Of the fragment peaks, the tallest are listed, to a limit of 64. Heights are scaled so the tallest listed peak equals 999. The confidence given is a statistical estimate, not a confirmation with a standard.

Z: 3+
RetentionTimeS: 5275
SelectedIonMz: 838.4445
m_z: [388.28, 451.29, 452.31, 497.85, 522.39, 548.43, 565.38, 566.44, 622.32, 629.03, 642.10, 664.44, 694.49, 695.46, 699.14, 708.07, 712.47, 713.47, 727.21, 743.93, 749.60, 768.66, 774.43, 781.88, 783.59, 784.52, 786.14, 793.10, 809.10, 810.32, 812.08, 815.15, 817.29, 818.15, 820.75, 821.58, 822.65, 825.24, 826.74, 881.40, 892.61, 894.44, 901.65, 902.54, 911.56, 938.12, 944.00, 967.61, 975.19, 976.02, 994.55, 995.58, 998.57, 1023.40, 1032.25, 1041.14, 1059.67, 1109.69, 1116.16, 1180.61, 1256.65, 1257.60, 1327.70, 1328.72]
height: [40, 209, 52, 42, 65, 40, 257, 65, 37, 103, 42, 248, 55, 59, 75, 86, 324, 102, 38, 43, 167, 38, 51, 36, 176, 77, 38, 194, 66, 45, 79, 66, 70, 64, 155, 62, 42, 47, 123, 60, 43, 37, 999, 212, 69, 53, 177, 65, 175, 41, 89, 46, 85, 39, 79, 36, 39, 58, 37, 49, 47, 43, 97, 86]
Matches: {"[TMTpro]-FNSDLIDFASTSQAFNK[TMTpro]": "99%"}
Mods: a TMTpro tag on the N-terminus and a TMTpro tag on K17; Chemical formula: C101[13C]14H175N23[15N]4O35; Calculated monoisotopic mass: 2512.3095 Da; Error: +0.9 ppm; Intensity explained: 60%; Bonds covered: 12 of 16; Protein: Calmin (CLMN, Q96JQ2); Residues: 566-582; Protein's organism: Homo sapiens
Explained peaks: 451.29 (y1) | 565.38 (y2) | 629.03 (b8^2) | 664.44 (b9^2) | 695.46 (y3-17) | 708.07 (b10^2) | 712.47 (y3) | 713.47 (y3 M+1) | 749.60 (b11-18^2) | 783.59 (y4) | 784.52 (y4 M+1) | 793.10 (b12-18^2) | 881.40 (b5) | 901.65 (b14^2) | 911.56 (y5) | 975.19 (b15^2) | 994.55 (b6) | 995.58 (b6 M+1) | 998.57 (y6) | 1109.69 (b7) | 1256.65 (b8) | 1327.70 (b9) | 1328.72 (b9 M+1)

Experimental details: The origin of the sample is Homo sapiens. Proteins were subjected to digestion with trypsin. The mass spectrometer used was Orbitrap Eclipse, with CID as the fragmentation method. MS2 resolution: low (0.5 m/z tolerance).